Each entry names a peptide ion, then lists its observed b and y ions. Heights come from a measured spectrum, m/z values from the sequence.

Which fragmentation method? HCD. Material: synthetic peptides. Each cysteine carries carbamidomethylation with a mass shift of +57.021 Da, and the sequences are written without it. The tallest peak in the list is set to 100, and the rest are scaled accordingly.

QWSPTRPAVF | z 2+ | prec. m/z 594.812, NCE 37
{1060.557, 8.0} [y9]
{874.478, 100.0} [y8]
{787.446, 76.0} [y7]
{756.379, 1.0} [b6]
{690.393, 10.0} [y6]
{589.346, 5.0} [y5]
{512.272, 6.0} [b9++]
{433.245, 8.0} [y4]
{402.177, 4.0} [b3]
{394.227, 4.0} [y7++]
{315.145, 7.0} [b2]
{265.155, 7.0} [y2]
{166.086, 48.0} [y1]

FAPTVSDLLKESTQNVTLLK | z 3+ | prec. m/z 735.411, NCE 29
{1373.800, 3.8} [y12]
{1260.716, 11.3} [y11]
{1132.621, 22.6} [y10]
{1029.078, 5.7} [y19++]
{1003.578, 20.8} [y9]
{993.560, 90.6} [y18++]
{945.033, 49.1} [y17++]
{944.509, 3.8} [b9]
{916.546, 7.6} [y8]
{894.509, 100.0} [y16++]
{844.975, 56.6} [y15++]
{815.499, 7.6} [y7]
{801.459, 13.2} [y14++]
{743.946, 9.4} [y13++]
{687.440, 9.4} [y6]
{630.862, 13.2} [y11++]
{573.397, 3.8} [y5]
{516.282, 3.8} [b5]
{474.329, 13.2} [y4]
{417.213, 3.8} [b4]
{373.281, 7.6} [y3]
{260.197, 20.8} [y2]
{219.113, 32.1} [b2]
{147.113, 24.5} [y1]

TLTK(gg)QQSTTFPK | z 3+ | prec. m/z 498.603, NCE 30
{936.479, 39.0} [y8]
{808.420, 29.0} [y7]
{696.878, 6.0} [y11++]
{680.361, 75.0} [y6]
{640.336, 61.0} [y10++]
{593.329, 41.0} [y5]
{589.812, 18.0} [y9++]
{558.325, 4.0} [b4]
{492.282, 22.0} [y4]
{391.234, 22.0} [y3]
{343.695, 7.0} [b5++]
{316.187, 5.0} [b3]
{244.166, 100.0} [y2]
{215.139, 61.0} [b2]
{147.113, 18.0} [y1]

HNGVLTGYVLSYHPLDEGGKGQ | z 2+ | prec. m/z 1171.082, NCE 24
{1933.965, 13.0} [y18]
{1820.881, 11.0} [y17]
{1719.834, 13.0} [y16]
{1499.749, 20.0} [y14]
{1441.722, 73.0} [b13]
{1400.680, 28.0} [y13]
{1304.663, 18.0} [b12]
{1287.596, 27.0} [y12]
{1200.564, 21.0} [y11]
{1102.553, 50.0} [y21++]
{1098.048, 55.0} [b21++]
{1069.537, 67.0} [b20++]
{1054.568, 34.0} [b10]
{1045.531, 31.0} [y20++]
{1037.501, 29.0} [y10]
{948.468, 11.0} [b17++]
{941.484, 28.0} [b9]
{900.442, 100.0} [y9]
{842.416, 19.0} [b8]
{690.305, 18.0} [y7]
{622.331, 20.0} [b6]
{575.278, 38.0} [y6]
{521.283, 28.0} [b5]
{446.236, 20.0} [y5]
{408.199, 32.0} [b4]
{252.109, 28.0} [b2]

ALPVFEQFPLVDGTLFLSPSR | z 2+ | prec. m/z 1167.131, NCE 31
{1953.012, 5.0} [y17]
{1805.943, 6.0} [y16]
{1676.901, 8.0} [y15]
{1548.842, 23.0} [y14]
{1401.774, 100.0} [y13]
{1304.721, 6.0} [y12]
{1191.637, 8.0} [y11]
{1092.568, 22.0} [y10]
{977.541, 43.0} [y9]
{932.488, 5.0} [b8]
{920.520, 2.0} [y8]
{785.419, 4.0} [b7]
{706.388, 8.0} [y6]
{701.390, 2.0} [y13++]
{657.361, 5.0} [b6]
{559.320, 7.0} [y5]
{528.318, 4.0} [b5]
{446.236, 19.0} [y4]
{381.250, 6.0} [b4]
{359.204, 15.0} [y3]
{282.181, 13.0} [b3]
{185.128, 3.0} [b2]
{175.119, 4.0} [y1]

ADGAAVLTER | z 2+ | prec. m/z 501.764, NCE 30
{931.484, 7.0} [y9]
{816.457, 45.0} [y8]
{759.436, 12.0} [y7]
{688.399, 100.0} [y6]
{617.362, 77.0} [y5]
{518.293, 90.0} [y4]
{485.235, 5.0} [b6]
{405.209, 24.0} [y3]
{386.167, 14.0} [b5]
{380.222, 3.0} [y7++]
{344.703, 2.0} [y6++]
{315.130, 31.0} [b4]
{309.184, 1.0} [y5++]
{244.093, 58.0} [b3]
{187.071, 27.0} [b2]

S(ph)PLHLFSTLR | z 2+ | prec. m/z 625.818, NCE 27
{1076.518, 1.0} [b9]
{986.578, 4.0} [y8]
{873.494, 72.0} [y7]
{736.435, 27.0} [y6]
{628.285, 3.0} [b5]
{623.351, 27.0} [y5]
{542.319, 35.0} [y9++]
{515.201, 8.0} [b4]
{493.793, 12.0} [y8++]
{476.283, 8.0} [y4]
{437.251, 100.0} [y7++]
{378.142, 7.0} [b3]
{175.119, 7.0} [y1]

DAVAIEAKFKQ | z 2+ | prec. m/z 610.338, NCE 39
{1033.604, 3.0} [y9]
{945.504, 3.0} [b9]
{934.536, 19.0} [y8]
{863.499, 17.0} [y7]
{750.414, 27.0} [y6]
{670.341, 1.0} [b7]
{621.372, 22.0} [y5]
{599.304, 3.0} [b6]
{550.335, 17.0} [y4]
{470.261, 3.0} [b5]
{467.771, 4.0} [y8++]
{432.253, 5.0} [y7++]
{422.240, 17.0} [y3]
{357.177, 43.0} [b4]
{286.140, 100.0} [b3]
{275.171, 22.0} [y2]
{187.071, 99.0} [b2]
{147.076, 32.0} [y1]

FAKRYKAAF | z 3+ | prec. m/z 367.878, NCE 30
{865.504, 2.0} [b7]
{794.467, 3.0} [b6]
{755.420, 3.0} [y6]
{666.372, 1.0} [b5]
{599.319, 1.0} [y5]
{503.309, 2.0} [b4]
{477.780, 100.0} [y8++]
{468.774, 22.0} [b8++]
{442.261, 27.0} [y7++]
{433.256, 16.0} [b7++]
{397.737, 10.0} [b6++]
{378.214, 3.0} [y6++]
{347.208, 1.0} [b3]
{237.123, 17.0} [y2]
{219.113, 6.0} [b2]
{166.086, 68.0} [y1]

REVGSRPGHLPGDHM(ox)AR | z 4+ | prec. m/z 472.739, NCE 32
{839.448, 1.0} [b8]
{799.352, 13.0} [y7]
{702.299, 9.0} [y6]
{680.339, 21.0} [y12++]
{679.850, 30.0} [b13++]
{645.277, 4.0} [y5]
{622.336, 4.0} [b12++]
{602.288, 1.0} [y11++]
{545.299, 62.0} [b10++]
{530.250, 10.0} [y4]
{499.255, 4.0} [b14+++]
{488.757, 100.0} [b9++]
{453.895, 6.0} [y12+++]
{453.569, 10.0} [b13+++]
{442.241, 2.0} [b4]
{420.228, 7.0} [b8++]
{415.227, 3.0} [b12+++]
{400.179, 53.0} [y7++]
{393.191, 6.0} [y3]
{363.869, 2.0} [b10+++]
{351.653, 3.0} [y6++]
{343.191, 6.0} [b6++]
{326.174, 9.0} [b9+++]
{323.142, 2.0} [y5++]
{286.151, 2.0} [b2]
{265.629, 9.0} [y4++]
{246.156, 5.0} [y2]
{175.119, 4.0} [y1]

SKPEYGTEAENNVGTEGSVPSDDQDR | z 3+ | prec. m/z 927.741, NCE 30
{1419.639, 5.0} [b13]
{1362.577, 13.0} [y13]
{1320.570, 4.0} [b12]
{1305.555, 3.0} [y12]
{1206.527, 4.0} [b11]
{1204.508, 8.0} [y11]
{1092.484, 3.0} [b10]
{1075.465, 17.0} [y10]
{1018.444, 6.0} [y9]
{963.442, 3.0} [b9]
{931.412, 8.0} [y8]
{892.405, 3.0} [b8]
{853.879, 1.0} [b16++]
{845.369, 2.0} [y16++]
{832.343, 100.0} [y7]
{789.358, 1.0} [b15++]
{763.362, 2.0} [b7]
{735.290, 6.0} [y6]
{710.323, 3.0} [b13++]
{660.789, 6.0} [b12++]
{648.258, 3.0} [y5]
{605.293, 2.0} [b5]
{603.767, 2.0} [b11++]
{602.757, 1.0} [y11++]
{533.231, 7.0} [y4]
{466.209, 2.0} [y8++]
{418.204, 7.0} [y3]
{416.675, 18.0} [y7++]
{216.134, 10.0} [b2]
{175.119, 6.0} [y1]